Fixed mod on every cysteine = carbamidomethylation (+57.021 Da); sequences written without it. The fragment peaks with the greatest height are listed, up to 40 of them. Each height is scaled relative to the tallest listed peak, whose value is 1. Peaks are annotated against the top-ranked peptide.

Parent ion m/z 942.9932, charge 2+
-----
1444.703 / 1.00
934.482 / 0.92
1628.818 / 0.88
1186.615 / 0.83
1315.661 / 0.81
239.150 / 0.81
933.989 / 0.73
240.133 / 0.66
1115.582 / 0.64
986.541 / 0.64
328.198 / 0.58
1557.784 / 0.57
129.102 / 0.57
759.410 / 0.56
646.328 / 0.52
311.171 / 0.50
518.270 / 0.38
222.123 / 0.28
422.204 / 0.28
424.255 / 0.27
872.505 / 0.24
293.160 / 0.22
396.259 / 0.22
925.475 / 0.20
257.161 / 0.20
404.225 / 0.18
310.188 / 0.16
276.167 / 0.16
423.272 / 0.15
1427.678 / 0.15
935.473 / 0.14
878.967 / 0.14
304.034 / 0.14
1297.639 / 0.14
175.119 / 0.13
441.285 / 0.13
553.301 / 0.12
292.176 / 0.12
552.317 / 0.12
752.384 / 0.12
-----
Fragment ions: 175.12 is y1, 276.17 is y2, 404.23 is y3, 518.27 is y4, 646.33 is y5, 759.41 is y6, 872.51 is y7, 986.54 is y8, 1115.58 is y9, 1186.62 is y10, 1315.66 is y11, 1444.70 is y12, 1557.78 is y13, 1628.82 is y14, 878.97 is y15^2+, 257.16 is b2, 328.20 is b3, 441.29 is b4, 1297.64 is y11-H2O, 1427.68 is y12-NH3, 239.15 is b2-H2O, 240.13 is b2-NH3, 310.19 is b3-H2O, 311.17 is b3-NH3, 423.27 is b4-H2O, 424.26 is b4-NH3, 552.32 is b5-H2O, 553.30 is b5-NH3, 752.38 is b7-H2O, 933.99 is precursor-H2O^2+, 934.48 is precursor-NH3^2+
Call: QKAIEEAENLLQNQTR [confident, 99%]
Modified residues: none | Elemental formula: C78H133N25O29 | Precursor error: +0.9 ppm | Cleavages seen: 15 of 15 | Source protein: Colicin V production protein (cvpA, A0AAI8MN90) | Position in protein: 195-210 | Taxon: Helicobacter cinaedi | Precursor neutral mass: 1883.972 Da

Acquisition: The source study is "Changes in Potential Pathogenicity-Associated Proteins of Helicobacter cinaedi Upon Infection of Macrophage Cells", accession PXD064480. Species of origin: Helicobacter cinaedi CCUG 18818 = ATCC BAA-847. Sample conditions: strain: ATCC BAA-847. Proteins were subjected to digestion with trypsin. The mass spectrometer used for acquisition was Q Exactive HF.